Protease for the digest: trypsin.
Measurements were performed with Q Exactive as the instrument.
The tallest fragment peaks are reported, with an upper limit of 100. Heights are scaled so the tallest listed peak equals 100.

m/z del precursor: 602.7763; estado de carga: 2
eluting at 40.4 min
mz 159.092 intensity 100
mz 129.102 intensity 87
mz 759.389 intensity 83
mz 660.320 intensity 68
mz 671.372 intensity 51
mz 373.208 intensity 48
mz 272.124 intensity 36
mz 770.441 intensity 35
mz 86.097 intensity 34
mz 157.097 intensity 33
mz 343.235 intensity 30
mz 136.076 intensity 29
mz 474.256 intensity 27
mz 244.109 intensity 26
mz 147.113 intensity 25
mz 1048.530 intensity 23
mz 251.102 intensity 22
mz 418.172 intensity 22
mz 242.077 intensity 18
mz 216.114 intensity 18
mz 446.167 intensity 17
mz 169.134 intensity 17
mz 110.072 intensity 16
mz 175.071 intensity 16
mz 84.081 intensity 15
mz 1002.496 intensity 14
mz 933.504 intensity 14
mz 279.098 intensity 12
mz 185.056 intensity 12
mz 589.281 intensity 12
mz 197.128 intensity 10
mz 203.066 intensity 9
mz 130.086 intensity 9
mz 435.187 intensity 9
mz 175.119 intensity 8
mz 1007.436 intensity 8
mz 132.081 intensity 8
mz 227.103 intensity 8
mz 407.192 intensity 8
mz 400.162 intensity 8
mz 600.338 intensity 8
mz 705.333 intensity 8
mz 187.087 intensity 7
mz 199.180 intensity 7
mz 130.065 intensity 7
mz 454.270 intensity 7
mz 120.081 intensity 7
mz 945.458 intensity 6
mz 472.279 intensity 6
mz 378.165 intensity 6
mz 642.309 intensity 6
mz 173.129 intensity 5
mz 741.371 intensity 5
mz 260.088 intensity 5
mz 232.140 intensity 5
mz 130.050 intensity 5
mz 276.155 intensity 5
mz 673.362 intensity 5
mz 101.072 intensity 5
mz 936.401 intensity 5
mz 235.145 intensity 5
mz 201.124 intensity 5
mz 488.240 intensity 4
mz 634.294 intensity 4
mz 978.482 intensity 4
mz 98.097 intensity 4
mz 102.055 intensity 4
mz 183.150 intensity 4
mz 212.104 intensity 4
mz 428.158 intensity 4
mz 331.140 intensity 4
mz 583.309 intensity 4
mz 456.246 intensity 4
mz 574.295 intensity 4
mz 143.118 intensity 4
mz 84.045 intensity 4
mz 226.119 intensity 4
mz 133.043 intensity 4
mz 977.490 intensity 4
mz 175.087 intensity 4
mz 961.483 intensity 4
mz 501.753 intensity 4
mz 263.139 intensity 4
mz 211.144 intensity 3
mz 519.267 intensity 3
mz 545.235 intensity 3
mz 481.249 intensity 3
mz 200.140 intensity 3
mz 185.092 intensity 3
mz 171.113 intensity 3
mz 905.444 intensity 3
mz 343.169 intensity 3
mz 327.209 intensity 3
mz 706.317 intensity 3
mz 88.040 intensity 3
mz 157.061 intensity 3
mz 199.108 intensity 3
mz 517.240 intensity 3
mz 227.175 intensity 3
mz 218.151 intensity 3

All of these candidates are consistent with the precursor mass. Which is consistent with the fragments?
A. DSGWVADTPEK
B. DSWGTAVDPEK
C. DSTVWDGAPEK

DSGWVADTPEK, candidate A. Number of matched b and y ions: 13 for A, 9 for B and 6 for C.

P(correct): 99%
Marked peaks:
147.11	y1
276.16	y2
373.21	y3
474.26	y4
589.28	y5
660.32	y6
759.39	y7
1002.50	y9
501.75	y9++
203.07	b2
260.09	b3
446.17	b4
545.24	b5
129.10	y1-H2O
130.09	y1-NH3
456.25	y4-H2O
642.31	y6-H2O
741.37	y7-H2O
185.06	b2-H2O
242.08	b3-H2O
428.16	b4-H2O
88.04	a1
175.07	a2
418.17	a4
517.24	a5
331.14	int SGW
84.05	immonium E-H2O
84.08	immonium K-NH3
102.06	immonium E
159.09	immonium W